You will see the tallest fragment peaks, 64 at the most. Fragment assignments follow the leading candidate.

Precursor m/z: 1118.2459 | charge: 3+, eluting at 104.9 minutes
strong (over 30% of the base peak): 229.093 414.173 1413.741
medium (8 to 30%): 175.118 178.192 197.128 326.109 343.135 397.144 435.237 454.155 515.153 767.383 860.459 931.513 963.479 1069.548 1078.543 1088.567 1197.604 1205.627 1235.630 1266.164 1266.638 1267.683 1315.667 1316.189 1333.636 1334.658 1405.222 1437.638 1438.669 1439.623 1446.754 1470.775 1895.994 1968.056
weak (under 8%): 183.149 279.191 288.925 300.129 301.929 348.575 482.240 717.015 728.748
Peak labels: 1413.741 = y27++, 414.173 = b4, 229.093 = b2, 343.135 = b3, 397.144 = b4-NH3, 1446.754 = y13, 175.118 = y1, 326.109 = b3-NH3, 1405.222 = y27-NH3++, 435.237 = y3, 1205.627 = y11, 1266.164 = y24++, 1895.994 = y17, 1235.630 = b25-NH3++, 197.128 = int. PV, 767.383 = y6, 1315.667 = b13, 300.129 = int. NNA
Peptide call: NNNAIPVVGEGLHAAHQAILQQGGPVGFQPYR, probability 0.90
Error: -2.0 ppm; Intensity explained: 59%; Bonds covered: 12 of 31; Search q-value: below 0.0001; From protein: E3 ubiquitin-protein ligase MARCHF6 (MARCHF6, O60337); Precursor neutral mass: 3351.716 Da; Order not fixed by the main ion series: P6-V8, G9-H13, H16-I19, L20-Q21, Q22-V26, G27-Q29, P30-Y31

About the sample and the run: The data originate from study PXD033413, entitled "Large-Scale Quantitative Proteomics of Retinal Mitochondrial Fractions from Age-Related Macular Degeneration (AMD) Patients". The sample originates from Homo sapiens. Sample details: material: retinal pigment epithelium, organelle-enriched fraction; clinical group: early AMD (Minnesota Grading System stage 2). Digestion protease: trypsin. The experiment used Orbitrap Fusion Lumos as its mass spectrometer.